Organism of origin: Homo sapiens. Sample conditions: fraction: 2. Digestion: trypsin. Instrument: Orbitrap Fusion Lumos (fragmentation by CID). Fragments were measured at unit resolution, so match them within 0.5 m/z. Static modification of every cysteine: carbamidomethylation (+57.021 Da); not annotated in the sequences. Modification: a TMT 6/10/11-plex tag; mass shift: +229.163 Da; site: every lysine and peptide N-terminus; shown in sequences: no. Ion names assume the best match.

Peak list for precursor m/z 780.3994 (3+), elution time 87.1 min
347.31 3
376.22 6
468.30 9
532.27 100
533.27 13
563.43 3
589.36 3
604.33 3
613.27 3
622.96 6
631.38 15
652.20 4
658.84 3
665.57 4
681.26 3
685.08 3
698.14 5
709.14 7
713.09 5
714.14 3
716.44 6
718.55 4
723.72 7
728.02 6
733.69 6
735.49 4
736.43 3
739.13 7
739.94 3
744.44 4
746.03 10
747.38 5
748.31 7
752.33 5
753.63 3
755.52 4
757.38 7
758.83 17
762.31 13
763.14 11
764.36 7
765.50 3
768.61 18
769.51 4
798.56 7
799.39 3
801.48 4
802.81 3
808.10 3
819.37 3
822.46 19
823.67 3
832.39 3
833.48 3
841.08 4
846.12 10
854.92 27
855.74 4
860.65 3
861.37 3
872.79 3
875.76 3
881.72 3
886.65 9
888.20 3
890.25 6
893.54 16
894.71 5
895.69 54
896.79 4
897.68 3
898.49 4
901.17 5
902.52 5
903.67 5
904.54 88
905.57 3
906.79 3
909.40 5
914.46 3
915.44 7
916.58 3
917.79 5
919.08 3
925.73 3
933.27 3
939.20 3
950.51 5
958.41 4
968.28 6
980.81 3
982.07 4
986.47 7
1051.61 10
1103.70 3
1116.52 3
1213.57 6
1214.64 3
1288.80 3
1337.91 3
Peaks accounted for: y4 532.27 | y4 isotope 533.27 | y5 631.38 | y6 744.44 | y7 801.48 | b6 822.46 | b16-H2O++ 846.12 | b16++ 854.92 | b7 893.54 | b7 isotope 894.71 | b17-H2O++ 895.69 | y8-NH3 898.49 | b17++ 904.54 | y8 915.44 | y8 isotope 916.58 | b8 950.51 | b9 1051.61 | y10 1116.52
Possible peptides: {"ATGSYIAGTN[Deamidated]GNSNGLVPM[Oxidation]LR": "85%", "ATGSYIAGTNGNSN[Deamidated]GLVPM[Oxidation]LR": "5%"}
The peaks do not settle the modification site.
Calculated monoisotopic mass: 2338.1790 Da | Share of listed intensity explained: 50% | Source protein: Ribonucleoside-diphosphate reductase large subunit (RRM1, P23921) | Neutral mass: 2338.176 Da | Order not fixed by the main ion series: A1-I6, N10-G11, N12-S13, P18-R21